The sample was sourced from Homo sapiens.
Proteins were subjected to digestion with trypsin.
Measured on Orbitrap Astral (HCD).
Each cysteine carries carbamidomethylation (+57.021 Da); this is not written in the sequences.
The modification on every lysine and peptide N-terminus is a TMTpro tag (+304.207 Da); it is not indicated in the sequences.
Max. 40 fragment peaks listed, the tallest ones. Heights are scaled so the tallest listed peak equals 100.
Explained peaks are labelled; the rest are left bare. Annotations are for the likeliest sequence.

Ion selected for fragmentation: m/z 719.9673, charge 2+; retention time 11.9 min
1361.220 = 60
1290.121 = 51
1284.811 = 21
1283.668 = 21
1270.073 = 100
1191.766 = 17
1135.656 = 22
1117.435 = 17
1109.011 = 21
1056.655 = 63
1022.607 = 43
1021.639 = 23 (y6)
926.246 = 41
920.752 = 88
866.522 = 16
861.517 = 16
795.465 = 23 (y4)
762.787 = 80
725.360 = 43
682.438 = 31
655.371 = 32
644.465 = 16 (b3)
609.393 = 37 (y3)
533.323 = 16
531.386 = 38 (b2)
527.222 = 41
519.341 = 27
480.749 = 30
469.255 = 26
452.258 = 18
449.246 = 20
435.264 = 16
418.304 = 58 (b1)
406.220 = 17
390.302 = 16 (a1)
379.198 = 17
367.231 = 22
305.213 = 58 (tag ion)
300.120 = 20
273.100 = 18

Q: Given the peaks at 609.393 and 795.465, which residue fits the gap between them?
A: The gap comes to 186.072. The residue that fits is tryptophan (W), residue mass 186.079.

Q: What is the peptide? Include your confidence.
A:
* LLLWSAK - 0.90

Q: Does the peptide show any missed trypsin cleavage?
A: None.

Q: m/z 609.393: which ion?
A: The peak at m/z 609.393 is assigned to y3, which represents the last 3 residues (SAK), charge 1+.